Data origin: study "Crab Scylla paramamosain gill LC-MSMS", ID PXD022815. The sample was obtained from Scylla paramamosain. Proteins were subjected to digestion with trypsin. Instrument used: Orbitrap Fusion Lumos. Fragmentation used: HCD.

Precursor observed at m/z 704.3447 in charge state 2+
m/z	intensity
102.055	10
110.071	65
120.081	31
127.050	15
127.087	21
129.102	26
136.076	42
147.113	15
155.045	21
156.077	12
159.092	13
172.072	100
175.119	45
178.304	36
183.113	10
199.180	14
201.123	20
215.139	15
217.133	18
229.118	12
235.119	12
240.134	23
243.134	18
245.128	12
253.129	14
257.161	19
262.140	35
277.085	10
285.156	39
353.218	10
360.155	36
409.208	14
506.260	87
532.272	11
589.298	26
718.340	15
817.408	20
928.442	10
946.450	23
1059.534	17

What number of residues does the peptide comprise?
Length: 12 residues.

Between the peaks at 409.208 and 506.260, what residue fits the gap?
Subtraction gives 97.052, which matches the residue mass of proline (P) (97.053).

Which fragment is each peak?
147.113 is y1 +K, 262.140 is y2 +D, 409.208 is y3 +F, 506.260 is y4 +P, 172.072 is b2 +GN, 285.156 is b3 +I, 129.102 is y1-H2O, 589.298 is y5-CH4SO, 718.340 is y6-CH4SO, 817.408 is y7-CH4SO, 946.450 is y8-CH4SO, 1059.534 is y9-CH4SO, 155.045 is b2-NH3, 257.161 is a3, 360.155 is int PFD, 102.055 is imm E, 120.081 is imm F

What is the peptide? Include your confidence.
GNIIEVEM(ox)PFDK (confident, 99%)

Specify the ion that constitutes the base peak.
Peak at m/z 172.072, assigned b2: the first 2 residues (GN), charge 1+.

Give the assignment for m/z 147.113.
m/z 147.113 is labelled y1, which refers to the last residue (K), charge 1+.

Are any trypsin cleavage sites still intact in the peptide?
No missed cleavages.